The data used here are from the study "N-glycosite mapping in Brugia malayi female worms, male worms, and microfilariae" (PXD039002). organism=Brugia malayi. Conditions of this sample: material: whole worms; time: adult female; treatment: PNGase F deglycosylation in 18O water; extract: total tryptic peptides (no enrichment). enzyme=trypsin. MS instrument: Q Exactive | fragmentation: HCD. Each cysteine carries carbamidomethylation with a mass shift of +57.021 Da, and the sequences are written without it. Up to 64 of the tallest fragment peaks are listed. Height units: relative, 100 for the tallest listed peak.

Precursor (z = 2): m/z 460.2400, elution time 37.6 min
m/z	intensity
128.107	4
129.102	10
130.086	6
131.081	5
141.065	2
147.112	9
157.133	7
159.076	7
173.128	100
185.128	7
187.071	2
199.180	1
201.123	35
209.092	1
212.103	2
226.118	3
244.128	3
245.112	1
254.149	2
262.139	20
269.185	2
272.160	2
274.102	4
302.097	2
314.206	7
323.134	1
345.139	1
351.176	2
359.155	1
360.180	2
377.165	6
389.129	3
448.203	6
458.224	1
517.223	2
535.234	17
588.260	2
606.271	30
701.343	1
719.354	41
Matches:
1. SLLASADDK | 0.99
Modified residues: none; Formula: C38H66N10O16; Mass error: -0.4 ppm; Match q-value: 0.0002; From protein: Major antigen, putative (Bma-lfi-1.1, A0A4E9FCT2); Residues: 1050-1058; Order not fixed by the main ion series: S1-L2
What each peak is:
129.102,y1-H2O
130.086,y1-NH3
131.081,internal-AS-CO
141.065,internal-AS-H2O
147.112,y1
157.133,internal-LA-CO
159.076,internal-AS
173.128,a2
185.128,internal-LA
187.071,internal-AD
201.123,b2
244.128,y2-H2O
245.112,y2-NH3
254.149,internal-LAS-H2O
262.139,y2
272.160,internal-LAS
274.102,internal-SAD
302.097,internal-ADD
314.206,b3
345.139,internal-ASAD
351.176,y7-H2O 2+
359.155,y3-H2O
360.180,y7 2+
377.165,y3
389.129,internal-SADD
448.203,y4
517.223,y5-H2O
535.234,y5
588.260,y6-H2O
606.271,y6
701.343,y7-H2O
719.354,y7